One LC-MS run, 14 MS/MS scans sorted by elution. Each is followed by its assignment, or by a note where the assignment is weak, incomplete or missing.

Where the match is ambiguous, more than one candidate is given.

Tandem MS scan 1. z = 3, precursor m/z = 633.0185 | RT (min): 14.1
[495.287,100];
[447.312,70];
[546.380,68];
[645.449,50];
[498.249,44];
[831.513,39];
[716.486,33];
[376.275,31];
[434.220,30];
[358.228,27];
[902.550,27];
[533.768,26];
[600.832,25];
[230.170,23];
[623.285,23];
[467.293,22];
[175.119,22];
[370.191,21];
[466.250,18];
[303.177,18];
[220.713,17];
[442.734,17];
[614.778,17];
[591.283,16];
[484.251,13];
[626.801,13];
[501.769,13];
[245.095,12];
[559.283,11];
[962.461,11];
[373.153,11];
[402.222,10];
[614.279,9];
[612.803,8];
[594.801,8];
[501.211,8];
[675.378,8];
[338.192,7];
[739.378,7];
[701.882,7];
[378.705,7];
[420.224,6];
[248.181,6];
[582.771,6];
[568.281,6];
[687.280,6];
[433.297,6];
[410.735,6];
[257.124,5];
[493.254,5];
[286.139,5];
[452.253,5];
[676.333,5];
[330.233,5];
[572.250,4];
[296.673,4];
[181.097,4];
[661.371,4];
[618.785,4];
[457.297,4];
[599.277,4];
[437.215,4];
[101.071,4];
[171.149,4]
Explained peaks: 376.275 [y1 +K(+229.16)]; 447.312 [y2 +A]; 546.380 [y3 +V]; 645.449 [y4 +V]; 716.486 [y5 +A]; 831.513 [y6 +N(+0.98)]; 902.550 [y7 +A]; 701.882 [y11++]; 358.228 [b1 +(+229.16)-Q]; 495.287 [b2 +H]; 296.673 [b3++ +P]; 739.378 [b4 +M(+15.99)]; 370.191 [b4++]; 434.220 [b5++ +Q]; 498.249 [b6++ +Q]; 533.768 [b7++ +A]; 591.283 [b8++ +N(+0.98)]; 626.801 [b9++ +A]; 676.333 [b10++ +V]; 675.378 [b4-CH4SO]; 582.771 [b8-NH3++]; 330.233 [a1]; 467.293 [a2]; 245.095 [internal PM(+15.99)]; 257.124 [internal QQ]; 286.139 [internal N(+0.98)AV]; 373.153 [internal PM(+15.99)Q]; 501.211 [internal PM(+15.99)QQ]; 572.250 [internal PM(+15.99)QQA]; 687.280 [internal PM(+15.99)QQAN(+0.98)]; 101.071 [immonium Q]; 230.170 [tag ion]
Candidate: (+229.16)-QHPM(+15.99)QQAN(+0.98)AVVAK(+229.16) 0.99
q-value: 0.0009

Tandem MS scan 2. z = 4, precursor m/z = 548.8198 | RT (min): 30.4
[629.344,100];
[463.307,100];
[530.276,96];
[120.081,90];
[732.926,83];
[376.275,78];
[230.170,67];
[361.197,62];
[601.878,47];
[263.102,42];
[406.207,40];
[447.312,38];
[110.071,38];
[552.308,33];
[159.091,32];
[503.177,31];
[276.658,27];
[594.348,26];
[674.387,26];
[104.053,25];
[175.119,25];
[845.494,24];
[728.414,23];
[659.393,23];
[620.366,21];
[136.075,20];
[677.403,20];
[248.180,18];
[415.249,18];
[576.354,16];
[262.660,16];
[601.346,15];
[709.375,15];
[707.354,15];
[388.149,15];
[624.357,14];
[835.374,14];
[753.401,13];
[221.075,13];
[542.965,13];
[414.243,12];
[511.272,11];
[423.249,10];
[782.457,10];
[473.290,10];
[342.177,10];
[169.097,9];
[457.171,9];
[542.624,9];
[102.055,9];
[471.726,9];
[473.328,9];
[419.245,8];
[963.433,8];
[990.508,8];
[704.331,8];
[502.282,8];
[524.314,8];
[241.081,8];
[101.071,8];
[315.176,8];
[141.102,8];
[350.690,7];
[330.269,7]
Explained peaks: 376.275 [y1 +K(+229.16)]; 447.312 [y2 +A]; 576.354 [y3 +E]; 677.403 [y4 +T]; 845.494 [y6 +PA]; 423.249 [y6++]; 601.878 [y7++ +K(+229.16)]; 659.393 [y8++ +D]; 732.926 [y9++ +F]; 782.457 [y10++ +V]; 530.276 [b3 +(+229.16)-N(+0.98)GQ]; 629.344 [b4 +V]; 728.414 [b5 +V]; 990.508 [b7 +FD]; 674.387 [b8++ +K(+229.16)]; 414.243 [y6-H2O++]; 502.282 [a3]; 601.346 [a4]; 141.102 [internal PA-CO]; 169.097 [internal PA]; 263.102 [internal FD]; 473.290 [internal DK(+229.16)]; 101.071 [immonium Q]; 102.055 [immonium E]; 120.081 [immonium F]; 230.170 [tag ion]
Candidate: (+229.16)-N(+0.98)GQVVFDK(+229.16)PATEAK(+229.16) 0.90; or (+229.16)-NGQ(+0.98)VVFDK(+229.16)PATEAK(+229.16) 0.05
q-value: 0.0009

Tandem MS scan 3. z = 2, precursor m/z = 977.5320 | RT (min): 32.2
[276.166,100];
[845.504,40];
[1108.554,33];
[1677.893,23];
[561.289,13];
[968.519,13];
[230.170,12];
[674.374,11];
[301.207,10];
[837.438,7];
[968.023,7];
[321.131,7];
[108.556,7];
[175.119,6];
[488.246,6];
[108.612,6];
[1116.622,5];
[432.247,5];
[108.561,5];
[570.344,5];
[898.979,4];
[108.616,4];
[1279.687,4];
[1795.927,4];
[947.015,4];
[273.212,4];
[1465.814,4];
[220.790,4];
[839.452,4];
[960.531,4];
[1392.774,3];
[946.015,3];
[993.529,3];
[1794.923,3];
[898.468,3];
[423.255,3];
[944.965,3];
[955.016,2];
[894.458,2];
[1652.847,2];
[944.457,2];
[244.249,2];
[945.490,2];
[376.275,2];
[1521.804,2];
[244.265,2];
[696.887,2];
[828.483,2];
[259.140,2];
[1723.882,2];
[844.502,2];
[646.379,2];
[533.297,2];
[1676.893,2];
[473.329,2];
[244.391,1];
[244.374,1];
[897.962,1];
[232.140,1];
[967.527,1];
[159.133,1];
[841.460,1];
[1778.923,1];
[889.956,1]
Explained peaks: 175.119 [y1 +R]; 276.166 [y2 +T]; 488.246 [y4 +PD]; 845.504 [y5 +K(+229.16)]; 960.531 [y6 +D]; 1116.622 [y8 +GV]; 1279.687 [y9 +Y]; 1392.774 [y10 +L]; 696.887 [y10++]; 1521.804 [y11 +E]; 1652.847 [y12 +M]; 301.207 [b1 +(+229.16)-A]; 432.247 [b2 +M]; 561.289 [b3 +E]; 674.374 [b4 +L]; 837.438 [b5 +Y]; 894.458 [b6 +G]; 993.529 [b7 +V]; 1108.554 [b8 +D]; 1465.814 [b9 +K(+229.16)]; 1677.893 [b11 +PD]; 839.452 [b11++]; 259.140 [y2-NH3]; 828.483 [y5-NH3]; 273.212 [a1]; 533.297 [a3]; 646.379 [a4]; 968.023 [parent-H2O++]; 968.519 [parent-NH3++]; 570.344 [internal DK(+229.16)P]; 230.170 [tag ion]
Candidate: (+229.16)-AMELYGVDK(+229.16)PDTR with an M+1 precursor 0.99
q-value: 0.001

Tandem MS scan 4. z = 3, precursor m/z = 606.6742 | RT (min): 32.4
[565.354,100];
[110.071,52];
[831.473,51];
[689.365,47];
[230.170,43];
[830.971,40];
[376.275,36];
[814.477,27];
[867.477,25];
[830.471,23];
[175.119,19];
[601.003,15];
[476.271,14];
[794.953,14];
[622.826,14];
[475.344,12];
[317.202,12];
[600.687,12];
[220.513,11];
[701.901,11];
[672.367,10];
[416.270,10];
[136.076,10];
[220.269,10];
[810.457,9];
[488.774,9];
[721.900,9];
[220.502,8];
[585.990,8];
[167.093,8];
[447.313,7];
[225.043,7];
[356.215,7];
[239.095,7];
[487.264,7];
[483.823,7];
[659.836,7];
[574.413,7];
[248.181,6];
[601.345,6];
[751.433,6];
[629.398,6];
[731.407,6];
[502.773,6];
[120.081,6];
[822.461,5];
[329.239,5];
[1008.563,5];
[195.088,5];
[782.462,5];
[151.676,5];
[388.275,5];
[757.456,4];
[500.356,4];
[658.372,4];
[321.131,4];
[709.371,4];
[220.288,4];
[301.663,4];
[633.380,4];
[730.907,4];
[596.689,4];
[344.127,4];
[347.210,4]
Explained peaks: 175.119 [y1 +R]; 500.356 [y4 +VLI]; 629.398 [y5 +E]; 757.456 [y6 +Q]; 814.477 [y7 +G]; 476.271 [y8++ +H]; 1008.563 [y9 +G]; 329.239 [b1 +(+229.16)-V]; 810.457 [b6]; 867.477 [b7 +G]; 502.773 [b8++ +H]; 659.836 [b11++ +GQE]; 709.371 [b12++ +V]; 822.461 [b14++ +LI]; 782.462 [a6]; 601.003 [parent-NH3+++]; 110.071 [immonium H]; 230.170 [tag ion]
Candidate: (+229.16)-VE(-18.01)ADIAGHGQEVLIR 0.45; or (+229.16)-VEAD(-18.01)IAGHGQEVLIR 0.45

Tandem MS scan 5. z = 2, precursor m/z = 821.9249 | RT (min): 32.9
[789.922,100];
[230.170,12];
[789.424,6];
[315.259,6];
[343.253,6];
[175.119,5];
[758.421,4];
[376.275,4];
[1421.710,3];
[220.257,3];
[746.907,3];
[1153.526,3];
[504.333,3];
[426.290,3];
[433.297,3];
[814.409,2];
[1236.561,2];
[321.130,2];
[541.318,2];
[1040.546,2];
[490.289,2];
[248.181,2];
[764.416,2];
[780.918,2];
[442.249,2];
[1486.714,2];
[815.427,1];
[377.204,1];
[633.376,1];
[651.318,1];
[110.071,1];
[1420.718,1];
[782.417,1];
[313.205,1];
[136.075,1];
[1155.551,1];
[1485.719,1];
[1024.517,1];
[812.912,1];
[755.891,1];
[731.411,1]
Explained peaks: 376.275 [y1 +K(+229.16)]; 433.297 [y2 +G]; 504.333 [y3 +A]; 633.376 [y4 +E]; 764.416 [y5 +M]; 377.204 [b1 +(+229.16)-M(+15.99)]; 442.249 [b2-CH4SO]; 789.424 [parent-CH4SO++]; 812.912 [parent-NH3++]; 230.170 [tag ion]; 789.922 [parent-CH4SO++ isotope]
Candidate: (+229.16)-M(+15.99)ELC(+57.02)VMEAGK(+229.16) with an M+1 precursor 0.85
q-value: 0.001

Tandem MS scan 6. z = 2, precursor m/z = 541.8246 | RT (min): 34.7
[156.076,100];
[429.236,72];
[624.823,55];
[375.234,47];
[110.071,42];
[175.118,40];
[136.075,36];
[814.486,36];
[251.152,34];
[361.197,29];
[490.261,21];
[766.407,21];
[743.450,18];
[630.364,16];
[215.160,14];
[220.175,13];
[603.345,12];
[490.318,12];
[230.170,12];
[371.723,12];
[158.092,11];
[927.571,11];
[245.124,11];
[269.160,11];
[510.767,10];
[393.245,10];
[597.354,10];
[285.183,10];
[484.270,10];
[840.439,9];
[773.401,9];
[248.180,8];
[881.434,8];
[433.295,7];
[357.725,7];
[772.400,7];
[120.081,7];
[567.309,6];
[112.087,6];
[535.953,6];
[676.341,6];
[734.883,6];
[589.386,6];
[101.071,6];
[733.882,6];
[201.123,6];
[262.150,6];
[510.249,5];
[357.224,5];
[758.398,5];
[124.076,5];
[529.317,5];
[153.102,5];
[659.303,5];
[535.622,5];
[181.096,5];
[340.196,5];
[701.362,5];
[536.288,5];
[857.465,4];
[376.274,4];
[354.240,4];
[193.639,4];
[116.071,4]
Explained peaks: 156.076 [y1 +H]; 269.160 [y2 +L]; 340.196 [y3 +A]; 529.317 [b3 +(+229.16)-GLE]; 630.364 [b4 +T]; 743.450 [b5 +I]; 814.486 [b6 +A]; 927.571 [b7 +L]; 251.152 [y2-H2O]; 110.071 [immonium H]; 230.170 [tag ion]
Candidate: (+229.16)-GLETIALH 0.95
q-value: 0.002

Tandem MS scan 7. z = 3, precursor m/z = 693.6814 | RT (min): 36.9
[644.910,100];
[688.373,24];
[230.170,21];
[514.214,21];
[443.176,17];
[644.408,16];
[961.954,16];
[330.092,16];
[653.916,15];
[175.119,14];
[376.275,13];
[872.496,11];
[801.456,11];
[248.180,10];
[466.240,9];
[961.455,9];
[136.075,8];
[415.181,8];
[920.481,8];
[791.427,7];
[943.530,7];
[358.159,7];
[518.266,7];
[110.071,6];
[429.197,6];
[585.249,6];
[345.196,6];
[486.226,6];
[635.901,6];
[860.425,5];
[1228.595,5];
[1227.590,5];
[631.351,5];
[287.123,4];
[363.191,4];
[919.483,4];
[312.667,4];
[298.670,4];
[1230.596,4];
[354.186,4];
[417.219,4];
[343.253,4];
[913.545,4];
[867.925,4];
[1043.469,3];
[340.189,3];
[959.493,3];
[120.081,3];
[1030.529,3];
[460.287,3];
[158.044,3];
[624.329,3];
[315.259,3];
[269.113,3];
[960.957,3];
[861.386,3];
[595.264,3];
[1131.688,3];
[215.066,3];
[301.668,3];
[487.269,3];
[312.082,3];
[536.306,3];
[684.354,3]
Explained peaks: -
Candidate: no peptide assigned

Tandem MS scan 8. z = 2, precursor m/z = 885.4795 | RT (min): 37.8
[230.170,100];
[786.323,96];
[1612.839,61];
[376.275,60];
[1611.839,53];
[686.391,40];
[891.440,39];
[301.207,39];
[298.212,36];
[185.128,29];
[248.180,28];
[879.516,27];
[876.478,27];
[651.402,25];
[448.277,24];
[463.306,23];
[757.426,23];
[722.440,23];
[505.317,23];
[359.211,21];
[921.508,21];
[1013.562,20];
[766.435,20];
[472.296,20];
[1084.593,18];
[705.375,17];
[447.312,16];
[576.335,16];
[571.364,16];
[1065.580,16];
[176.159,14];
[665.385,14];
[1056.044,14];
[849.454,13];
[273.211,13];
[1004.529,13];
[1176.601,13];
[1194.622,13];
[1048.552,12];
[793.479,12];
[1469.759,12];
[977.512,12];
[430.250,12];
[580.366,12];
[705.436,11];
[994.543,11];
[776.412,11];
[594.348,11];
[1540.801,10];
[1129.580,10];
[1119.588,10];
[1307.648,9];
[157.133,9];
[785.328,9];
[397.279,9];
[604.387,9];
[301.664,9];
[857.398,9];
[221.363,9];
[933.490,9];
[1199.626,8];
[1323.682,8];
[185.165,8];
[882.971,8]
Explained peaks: 376.275 [y1 +K(+229.16)]; 463.306 [y2 +S]; 594.348 [y3 +M]; 665.385 [y4 +A]; 766.435 [y5 +T]; 879.516 [y6 +I]; 994.543 [y7 +D]; 1065.580 [y8 +A]; 1194.622 [y9 +E]; 1469.759 [y11 +FQ]; 301.207 [b1 +(+229.16)-A]; 448.277 [b2 +F]; 576.335 [b3 +Q]; 705.375 [b4 +E]; 776.412 [b5 +A]; 891.440 [b6 +D]; 1004.529 [b7 +I]; 1176.601 [b9 +TA]; 1307.648 [b10 +M]; 977.512 [y7-NH3]; 1048.552 [y8-NH3]; 273.211 [a1]; 876.478 [parent-H2O++]; 230.170 [tag ion]
Candidate: (+229.16)-AFQEADITAMSK(+229.16) 0.99
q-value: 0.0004

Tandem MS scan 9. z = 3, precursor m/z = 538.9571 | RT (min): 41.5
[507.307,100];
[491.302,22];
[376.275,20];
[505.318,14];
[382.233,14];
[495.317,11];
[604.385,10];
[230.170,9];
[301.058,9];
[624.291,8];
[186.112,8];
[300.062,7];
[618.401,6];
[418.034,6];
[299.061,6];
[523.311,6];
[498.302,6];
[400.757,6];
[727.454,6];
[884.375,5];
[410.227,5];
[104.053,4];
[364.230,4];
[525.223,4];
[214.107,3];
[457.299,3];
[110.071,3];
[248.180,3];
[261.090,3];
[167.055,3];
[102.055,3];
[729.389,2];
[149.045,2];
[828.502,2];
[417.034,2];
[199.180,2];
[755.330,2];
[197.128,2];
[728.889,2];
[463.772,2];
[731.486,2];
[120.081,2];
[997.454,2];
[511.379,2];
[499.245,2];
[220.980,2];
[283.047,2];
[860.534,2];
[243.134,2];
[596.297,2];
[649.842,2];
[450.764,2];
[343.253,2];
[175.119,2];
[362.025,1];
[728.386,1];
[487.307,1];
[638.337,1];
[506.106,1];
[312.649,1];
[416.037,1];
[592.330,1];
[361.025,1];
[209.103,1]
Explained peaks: 376.275 [y1 +K(+229.16)]; 505.318 [y2 +E]; 618.401 [y3 +L]; 731.486 [y4 +L]; 860.534 [y5 +E]; 209.103 [b2 +HA]; 525.223 [b5 +GMQ]; 624.291 [b6 +V]; 312.649 [b6++]; 755.330 [b7 +M]; 884.375 [b8 +E]; 997.454 [b9 +L]; 487.307 [y2-H2O]; 596.297 [a6]; 102.055 [immonium E]; 104.053 [immonium M]; 110.071 [immonium H]; 230.170 [tag ion]
Candidate: HAGMQVMELLEK(+229.16) 0.99
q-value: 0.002

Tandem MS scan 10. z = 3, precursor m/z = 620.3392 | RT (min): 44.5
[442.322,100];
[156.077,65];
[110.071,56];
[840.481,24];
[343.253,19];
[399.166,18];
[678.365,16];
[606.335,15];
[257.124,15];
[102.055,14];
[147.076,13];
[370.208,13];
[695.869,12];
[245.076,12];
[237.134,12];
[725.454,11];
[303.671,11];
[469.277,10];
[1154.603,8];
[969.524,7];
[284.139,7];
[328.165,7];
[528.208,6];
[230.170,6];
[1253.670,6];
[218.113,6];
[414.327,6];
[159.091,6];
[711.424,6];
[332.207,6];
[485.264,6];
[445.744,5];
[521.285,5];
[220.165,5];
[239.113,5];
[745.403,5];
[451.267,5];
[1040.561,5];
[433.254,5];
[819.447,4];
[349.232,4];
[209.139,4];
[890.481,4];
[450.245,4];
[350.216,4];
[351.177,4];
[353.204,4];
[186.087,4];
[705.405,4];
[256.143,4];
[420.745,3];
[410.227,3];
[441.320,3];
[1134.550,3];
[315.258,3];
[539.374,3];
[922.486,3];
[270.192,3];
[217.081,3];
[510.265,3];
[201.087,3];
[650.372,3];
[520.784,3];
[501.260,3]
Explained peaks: 156.077 [y1 +H]; 257.124 [y2 +T]; 370.208 [y3 +L]; 469.277 [y4 +V]; 606.335 [y5 +H]; 303.671 [y5++]; 705.405 [y6 +V]; 353.204 [y6++]; 819.447 [y7 +N]; 410.227 [y7++]; 890.481 [y8 +A]; 445.744 [y8++]; 510.265 [y9++ +E]; 1134.550 [y10 +D]; 343.253 [b1 +(+229.16)-L]; 442.322 [b2 +V]; 539.374 [b3 +P]; 725.454 [b4 +W]; 840.481 [b5 +D]; 969.524 [b6 +E]; 1040.561 [b7 +A]; 1154.603 [b8 +N]; 1253.670 [b9 +V]; 695.869 [b10++ +H]; 745.403 [b11++ +V]; 239.113 [y2-H2O]; 451.267 [y4-H2O]; 501.260 [y9-H2O++]; 315.258 [a1]; 414.327 [a2]; 186.087 [internal AN]; 201.087 [internal EA]; 209.139 [internal VH-CO]; 217.081 [internal DE-CO]; 237.134 [internal VH]; 245.076 [internal DE]; 256.143 [internal PW-CO]; 284.139 [internal PW]; 350.216 [internal HVL]; 351.177 [internal NVH]; 399.166 [internal PWD]; 450.245 [internal NVHV]; 528.208 [internal PWDE]; 102.055 [immonium E]; 110.071 [immonium H]; 159.091 [immonium W]; 230.170 [tag ion]
Candidate: (+229.16)-LVPWDEANVHVLTH 0.99
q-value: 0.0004

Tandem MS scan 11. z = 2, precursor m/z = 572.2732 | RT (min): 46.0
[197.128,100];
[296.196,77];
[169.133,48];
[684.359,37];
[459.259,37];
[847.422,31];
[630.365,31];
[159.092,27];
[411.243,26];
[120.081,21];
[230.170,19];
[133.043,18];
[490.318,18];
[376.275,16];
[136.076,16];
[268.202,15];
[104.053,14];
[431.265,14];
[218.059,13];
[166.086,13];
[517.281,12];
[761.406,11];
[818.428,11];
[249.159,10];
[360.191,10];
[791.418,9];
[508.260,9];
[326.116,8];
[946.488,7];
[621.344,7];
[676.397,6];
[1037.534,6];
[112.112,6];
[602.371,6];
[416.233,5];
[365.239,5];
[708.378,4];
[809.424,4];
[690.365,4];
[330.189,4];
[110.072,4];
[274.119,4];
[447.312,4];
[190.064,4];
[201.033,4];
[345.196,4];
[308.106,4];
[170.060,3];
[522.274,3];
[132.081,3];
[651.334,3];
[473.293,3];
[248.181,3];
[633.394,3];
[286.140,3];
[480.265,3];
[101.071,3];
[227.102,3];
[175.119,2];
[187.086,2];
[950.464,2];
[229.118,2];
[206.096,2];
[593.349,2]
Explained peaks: 166.086 [y1 +F]; 326.116 [y2 +C(+57.02)]; 416.233 [b2 +(+229.16)-AD]; 517.281 [b3 +T]; 630.365 [b4 +L]; 761.406 [b5 +M]; 818.428 [b6 +G]; 308.106 [y2-H2O]; 602.371 [a4]; 104.053 [immonium M]; 120.081 [immonium F]; 133.043 [immonium C(cam)]; 230.170 [tag ion]
Candidate: (+229.16)-ADTLMGC(+57.02)F 0.75

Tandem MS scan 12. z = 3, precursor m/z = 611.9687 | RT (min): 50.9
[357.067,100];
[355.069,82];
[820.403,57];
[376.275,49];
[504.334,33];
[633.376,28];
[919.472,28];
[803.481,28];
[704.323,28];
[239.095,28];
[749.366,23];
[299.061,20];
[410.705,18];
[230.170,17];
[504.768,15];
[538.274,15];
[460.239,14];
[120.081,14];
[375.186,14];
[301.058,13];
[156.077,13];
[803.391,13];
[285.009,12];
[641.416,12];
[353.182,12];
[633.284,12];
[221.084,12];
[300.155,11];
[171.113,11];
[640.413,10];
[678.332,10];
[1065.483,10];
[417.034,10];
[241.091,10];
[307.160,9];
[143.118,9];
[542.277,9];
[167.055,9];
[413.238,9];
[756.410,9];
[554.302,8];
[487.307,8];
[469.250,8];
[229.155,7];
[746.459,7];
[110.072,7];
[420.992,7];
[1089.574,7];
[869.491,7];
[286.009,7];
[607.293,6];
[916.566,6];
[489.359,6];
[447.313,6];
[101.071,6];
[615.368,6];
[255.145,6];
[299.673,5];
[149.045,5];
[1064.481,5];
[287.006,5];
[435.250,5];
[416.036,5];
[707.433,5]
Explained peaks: 156.077 [y1 +H]; 255.145 [y2 +V]; 633.284 [b4]; 704.323 [b5 +A]; 803.391 [b6 +V]; 110.072 [immonium H]; 120.081 [immonium F]; 230.170 [tag ion]
Candidate: (+229.16)-DAGC(+57.02)AVVDGLNMFVH 0.60

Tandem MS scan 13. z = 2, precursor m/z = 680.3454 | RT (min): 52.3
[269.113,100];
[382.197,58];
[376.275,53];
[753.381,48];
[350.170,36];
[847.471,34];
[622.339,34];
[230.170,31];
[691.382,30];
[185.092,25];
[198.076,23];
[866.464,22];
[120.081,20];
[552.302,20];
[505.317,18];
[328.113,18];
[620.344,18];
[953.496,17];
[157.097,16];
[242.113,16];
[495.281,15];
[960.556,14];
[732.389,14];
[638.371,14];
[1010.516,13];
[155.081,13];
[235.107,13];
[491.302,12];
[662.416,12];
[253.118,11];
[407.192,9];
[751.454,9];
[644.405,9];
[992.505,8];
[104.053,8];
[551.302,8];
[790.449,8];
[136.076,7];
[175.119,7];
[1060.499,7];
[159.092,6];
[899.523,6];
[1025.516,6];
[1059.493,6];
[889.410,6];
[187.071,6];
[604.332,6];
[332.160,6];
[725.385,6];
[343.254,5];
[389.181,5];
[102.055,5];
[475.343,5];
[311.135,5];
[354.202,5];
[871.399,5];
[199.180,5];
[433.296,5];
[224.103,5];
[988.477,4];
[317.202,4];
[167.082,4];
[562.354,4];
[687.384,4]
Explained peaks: 253.118 [y2 +SF]; 350.170 [y3 +P]; 407.192 [y4 +G]; 317.202 [b1 +(+229.16)-S]; 551.302 [b3 +SF]; 622.339 [b4 +A]; 753.381 [b5 +M]; 866.464 [b6 +L]; 953.496 [b7 +S]; 1010.516 [b8 +G]; 235.107 [y2-H2O]; 332.160 [y3-H2O]; 389.181 [y4-H2O]; 604.332 [b4-H2O]; 992.505 [b8-H2O]; 725.385 [a5]; 224.103 [internal SGP-H2O]; 242.113 [internal SGP]; 104.053 [immonium M]; 120.081 [immonium F]; 230.170 [tag ion]
Candidate: (+229.16)-SSFAMLSGPSF 0.99
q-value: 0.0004

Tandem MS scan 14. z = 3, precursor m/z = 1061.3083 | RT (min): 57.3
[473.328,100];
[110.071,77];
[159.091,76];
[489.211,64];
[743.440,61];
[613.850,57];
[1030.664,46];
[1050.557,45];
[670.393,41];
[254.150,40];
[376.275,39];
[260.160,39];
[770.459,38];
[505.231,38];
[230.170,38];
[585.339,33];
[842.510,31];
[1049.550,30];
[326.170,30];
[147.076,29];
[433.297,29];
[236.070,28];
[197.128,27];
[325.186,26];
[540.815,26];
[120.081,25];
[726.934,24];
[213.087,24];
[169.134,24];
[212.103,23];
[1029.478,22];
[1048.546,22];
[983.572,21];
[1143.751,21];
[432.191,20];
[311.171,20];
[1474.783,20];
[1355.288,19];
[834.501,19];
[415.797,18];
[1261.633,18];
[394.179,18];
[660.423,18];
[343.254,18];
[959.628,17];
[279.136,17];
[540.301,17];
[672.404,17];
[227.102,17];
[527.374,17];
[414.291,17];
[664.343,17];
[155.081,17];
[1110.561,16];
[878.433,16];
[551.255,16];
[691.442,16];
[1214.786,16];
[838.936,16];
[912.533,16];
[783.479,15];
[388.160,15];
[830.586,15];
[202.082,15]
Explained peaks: 376.275 [y1 +K(+229.16)]; 473.328 [y2 +P]; 830.586 [y3 +K(+229.16)]; 415.797 [y3++]; 959.628 [y4 +E]; 1030.664 [y5 +A]; 1143.751 [y6 +I]; 1214.786 [y7 +A]; 343.254 [b1 +(+229.16)-I]; 414.291 [b2 +A]; 527.374 [b3 +L]; 770.459 [b5 +QN(+0.98)]; 912.533 [b7 +AA]; 1355.288 [b23++]; 230.170 [tag ion]
Candidate: (+229.16)-IALQN(+0.98)AASVAGLLLTTEAAIAEK(+229.16)PK(+229.16) 0.90; or (+229.16)-IALQ(+0.98)NAASVAGLLLTTEAAIAEK(+229.16)PK(+229.16) 0.10
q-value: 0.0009

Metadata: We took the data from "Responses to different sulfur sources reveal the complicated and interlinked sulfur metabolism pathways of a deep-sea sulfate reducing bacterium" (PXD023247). This sample is of Oceanidesulfovibrio marinus origin. A sulfate-reducing bacterium isolated from deep-sea cold seep sediment was grown in sulfate-reducing medium with different added sulfur sources (sulfate, thiosulfate, sulfite, sulfide) or incubated in situ at a cold seep versus the laboratory, and its proteome was compared by TMT-labelled quantitative proteomics. The runs are high-pH reverse-phase fractions of a pooled TMT-labelled peptide mixture. Recorded for this sample: run type: fraction series; strain: CS1; material: cells. Proteins were digested with trypsin. Setup: Q Exactive Plus, HCD.